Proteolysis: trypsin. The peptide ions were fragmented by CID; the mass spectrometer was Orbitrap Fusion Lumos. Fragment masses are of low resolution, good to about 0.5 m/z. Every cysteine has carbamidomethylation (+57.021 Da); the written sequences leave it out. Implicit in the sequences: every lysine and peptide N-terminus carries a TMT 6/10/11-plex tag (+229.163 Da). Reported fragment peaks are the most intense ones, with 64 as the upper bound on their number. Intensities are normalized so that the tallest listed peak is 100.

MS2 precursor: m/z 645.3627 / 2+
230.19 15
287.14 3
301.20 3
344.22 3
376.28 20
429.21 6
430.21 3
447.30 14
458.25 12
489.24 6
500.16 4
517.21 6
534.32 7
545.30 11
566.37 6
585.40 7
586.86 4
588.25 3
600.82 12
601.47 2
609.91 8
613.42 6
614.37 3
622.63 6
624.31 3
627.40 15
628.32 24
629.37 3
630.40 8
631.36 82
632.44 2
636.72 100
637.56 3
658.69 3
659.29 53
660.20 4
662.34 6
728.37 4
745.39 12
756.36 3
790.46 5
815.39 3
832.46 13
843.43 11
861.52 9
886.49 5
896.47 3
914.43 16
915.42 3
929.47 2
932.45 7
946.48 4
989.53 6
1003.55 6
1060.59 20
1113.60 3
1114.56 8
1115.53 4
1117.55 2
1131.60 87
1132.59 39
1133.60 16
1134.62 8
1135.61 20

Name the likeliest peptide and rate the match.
{"GGNSNPSAK": 0.99}

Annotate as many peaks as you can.
prec-18^2 636.72 | y4 631.36 | b5 659.29 | y1 376.28 | b8 914.43 | y2 447.30 | y6 832.46 | b3 458.25 | y5 745.39 | b7 843.43 | b4 545.30 | y3 534.32 | y8 1003.55 | y4-18 613.42 | y2-18 429.21 | a8 886.49 | b5+i 660.20 | y7 946.48 | b1 287.14 | b8-18 896.47 | b2 344.22 | b6 756.36 | b8+i 915.42 | y7-17 929.47 | y4+i 632.44

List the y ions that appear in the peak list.
y1, y2, y3, y4, y5, y6, y7 and y8.

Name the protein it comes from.
Large ribosomal subunit protein P2 (Rplp2, P02401), residues 13 to 21 (other genes whose proteins hold it: 2).